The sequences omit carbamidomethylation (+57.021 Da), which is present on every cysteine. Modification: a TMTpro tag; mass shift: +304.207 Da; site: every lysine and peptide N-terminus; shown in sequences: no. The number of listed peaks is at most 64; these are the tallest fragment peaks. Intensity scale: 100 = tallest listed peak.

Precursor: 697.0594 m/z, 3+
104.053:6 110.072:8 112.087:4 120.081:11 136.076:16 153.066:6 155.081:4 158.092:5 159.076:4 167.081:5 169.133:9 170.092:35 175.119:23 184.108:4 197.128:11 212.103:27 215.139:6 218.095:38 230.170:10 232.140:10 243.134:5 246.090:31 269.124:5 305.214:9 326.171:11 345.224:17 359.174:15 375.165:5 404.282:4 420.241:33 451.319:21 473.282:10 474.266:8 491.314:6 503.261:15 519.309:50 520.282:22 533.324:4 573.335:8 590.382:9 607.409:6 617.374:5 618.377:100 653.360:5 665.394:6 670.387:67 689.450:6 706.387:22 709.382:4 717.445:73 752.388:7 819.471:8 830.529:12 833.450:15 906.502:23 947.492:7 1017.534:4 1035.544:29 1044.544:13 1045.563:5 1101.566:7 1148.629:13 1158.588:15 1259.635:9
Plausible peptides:
#1 DVVVLTGGPNYPVELGR: 99%
Precursor error: +1.1 ppm; Cleavages seen: 16 of 16; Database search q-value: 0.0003; Order not shown by the fragments: none
Assigned peaks: 112.087 -> Imm-R-NH3, 136.076 -> Imm-Y, 155.081 -> int GP, 158.092 -> y1-NH3, 159.076 -> int TG, 169.133 -> int PV-CO, 175.119 -> y1, 184.108 -> int PN-CO, 197.128 -> int PV, 212.103 -> int PN, 215.139 -> int LT, 232.140 -> y2, 243.134 -> int EL, 269.124 -> int GPN, 305.214 -> whole tag, 326.171 -> int PVE, 345.224 -> y3, 375.165 -> int PNY, 420.241 -> b1, 474.266 -> y4, 491.314 -> a2, 519.309 -> b2, 573.335 -> y5, 590.382 -> a3, 618.377 -> b3, 653.360 -> y6-NH3, 670.387 -> y6, 689.450 -> a4, 717.445 -> b4, 830.529 -> b5, 833.450 -> y7, 947.492 -> y8, 1044.544 -> y9, 1101.566 -> y10, 1158.588 -> y11, 1259.635 -> y12

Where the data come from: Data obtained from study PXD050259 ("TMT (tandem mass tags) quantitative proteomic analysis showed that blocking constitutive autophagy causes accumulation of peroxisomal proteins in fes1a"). Sample: Arabidopsis thaliana. Sample details: material: seedlings; medium: MS solid medium. Digestion was done with trypsin. Peptides were fragmented with HCD and the spectra were recorded on Q Exactive HF.